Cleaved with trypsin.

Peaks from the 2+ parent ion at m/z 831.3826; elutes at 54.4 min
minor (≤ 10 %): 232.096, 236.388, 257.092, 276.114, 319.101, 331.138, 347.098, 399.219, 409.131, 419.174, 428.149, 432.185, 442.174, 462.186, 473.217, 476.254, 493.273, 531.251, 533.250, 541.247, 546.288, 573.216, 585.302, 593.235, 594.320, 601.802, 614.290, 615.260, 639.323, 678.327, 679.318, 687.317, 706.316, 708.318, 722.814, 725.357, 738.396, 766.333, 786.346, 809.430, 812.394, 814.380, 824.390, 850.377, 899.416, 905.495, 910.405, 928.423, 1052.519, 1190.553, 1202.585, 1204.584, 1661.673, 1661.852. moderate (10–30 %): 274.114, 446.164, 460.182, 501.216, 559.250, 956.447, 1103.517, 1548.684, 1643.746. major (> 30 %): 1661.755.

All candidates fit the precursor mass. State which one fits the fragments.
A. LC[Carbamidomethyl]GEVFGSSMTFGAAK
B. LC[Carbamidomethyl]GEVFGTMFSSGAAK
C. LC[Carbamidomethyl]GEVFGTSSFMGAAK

Answer: A
Matched b and y fragment ions: 15 for A, 10 for B and 10 for C.

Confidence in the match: 99%
Fragment assignments: 1661.755 -> parent | 1103.517 -> y11 | 460.182 -> b4 | 956.447 -> y10 | 559.250 -> b5 | 1548.684 -> y15 | 446.164 -> internal C[Carbamidomethyl]GEV | 706.316 -> b6 | 812.394 -> y8 | 476.254 -> y5-17 | 347.098 -> internal C[Carbamidomethyl]GE | 594.320 -> y6 | 1202.585 -> y12 | 432.185 -> a4 | 331.138 -> b3 | 725.357 -> y7 | 899.416 -> y9 | 442.174 -> b4-18 | 493.273 -> y5 | 678.327 -> a6 | 766.333 -> y15-17^2+ | 541.247 -> b5-18 | 601.802 -> y12^2+ | 850.377 -> b8